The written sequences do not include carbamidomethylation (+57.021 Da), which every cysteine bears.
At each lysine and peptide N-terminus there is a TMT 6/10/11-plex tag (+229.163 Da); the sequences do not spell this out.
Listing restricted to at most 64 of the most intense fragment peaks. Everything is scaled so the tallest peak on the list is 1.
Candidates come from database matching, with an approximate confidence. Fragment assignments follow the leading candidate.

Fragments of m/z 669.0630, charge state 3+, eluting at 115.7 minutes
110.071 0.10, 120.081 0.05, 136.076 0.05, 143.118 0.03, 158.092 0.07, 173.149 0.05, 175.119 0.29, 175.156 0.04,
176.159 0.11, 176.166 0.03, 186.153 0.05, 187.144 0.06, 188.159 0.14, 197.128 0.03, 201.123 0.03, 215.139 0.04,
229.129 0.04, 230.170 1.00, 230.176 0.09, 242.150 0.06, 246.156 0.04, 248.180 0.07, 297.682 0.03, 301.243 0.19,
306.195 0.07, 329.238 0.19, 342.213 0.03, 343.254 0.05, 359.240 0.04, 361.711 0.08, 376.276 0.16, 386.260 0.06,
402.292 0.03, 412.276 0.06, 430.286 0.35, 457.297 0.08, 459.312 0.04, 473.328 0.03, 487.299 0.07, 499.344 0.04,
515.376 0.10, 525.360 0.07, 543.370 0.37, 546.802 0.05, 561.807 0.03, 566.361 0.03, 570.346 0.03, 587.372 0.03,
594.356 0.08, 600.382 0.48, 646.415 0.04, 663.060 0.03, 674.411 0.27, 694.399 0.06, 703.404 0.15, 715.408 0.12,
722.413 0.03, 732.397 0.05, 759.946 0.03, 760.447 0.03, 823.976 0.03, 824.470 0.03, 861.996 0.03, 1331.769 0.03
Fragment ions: 175.119: y1 | 246.156: y2 | 359.240: y3 | 343.254: b1 | 594.356: b3 | 297.682: b3(2+) | 823.976: b10(2+) | 158.092: y1-NH3 | 229.129: y2-NH3 | 342.213: y3-NH3 | 566.361: a3 | 663.060: precursor-H2O(3+) | 110.071: imm. H | 120.081: imm. F | 230.170: intact tag | 824.470: b10(2+) isotope
Peptide: IHNFGVIQEKLAR plus a sodium ion in place of a proton (+21.982 Da), site not determined
Confidence: low
Precursor neutral mass: 2004.167 Da

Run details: The biological material was derived from Sus scrofa domesticus. Recorded for this sample: material: lung tissue; tmt mix: control and hydrogen sulfide inhalation lung samples; fraction: fraction 4. The protease used was trypsin. MS2 spectra: HCD, acquired on Orbitrap Fusion Lumos.